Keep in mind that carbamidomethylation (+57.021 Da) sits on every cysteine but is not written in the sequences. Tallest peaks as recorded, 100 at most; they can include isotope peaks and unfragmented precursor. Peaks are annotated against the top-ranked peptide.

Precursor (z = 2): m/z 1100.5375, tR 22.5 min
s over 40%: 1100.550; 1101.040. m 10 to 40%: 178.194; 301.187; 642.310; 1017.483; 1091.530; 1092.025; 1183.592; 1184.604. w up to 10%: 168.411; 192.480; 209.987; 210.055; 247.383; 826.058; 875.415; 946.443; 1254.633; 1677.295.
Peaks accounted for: [(301.187, "y3"), (642.310, "y6"), (1183.592, "y12"), (1254.633, "y13"), (875.415, "b9"), (946.443, "b10"), (1017.483, "b11"), (1091.530, "parent-18^2+"), (1092.025, "parent-18^2+ isotope"), (1184.604, "y12 isotope")]
Proposed sequence: KGEGTTTAEAAPATGSKPDEPGK
Estimated probability: 60%
Competing matches: anything else [40%]
Observed mass: 2199.060 Da

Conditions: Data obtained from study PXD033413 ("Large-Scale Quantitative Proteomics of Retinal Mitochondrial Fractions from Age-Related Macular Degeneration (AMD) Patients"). Sample organism: Homo sapiens. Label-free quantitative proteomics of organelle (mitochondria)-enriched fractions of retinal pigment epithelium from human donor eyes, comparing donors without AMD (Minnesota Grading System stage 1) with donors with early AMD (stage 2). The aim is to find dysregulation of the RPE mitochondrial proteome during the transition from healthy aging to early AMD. Conditions of this sample: material: retinal pigment epithelium, organelle-enriched fraction; clinical group: no AMD (Minnesota Grading System stage 1). Digest: trypsin. Recorded on Orbitrap Fusion Lumos.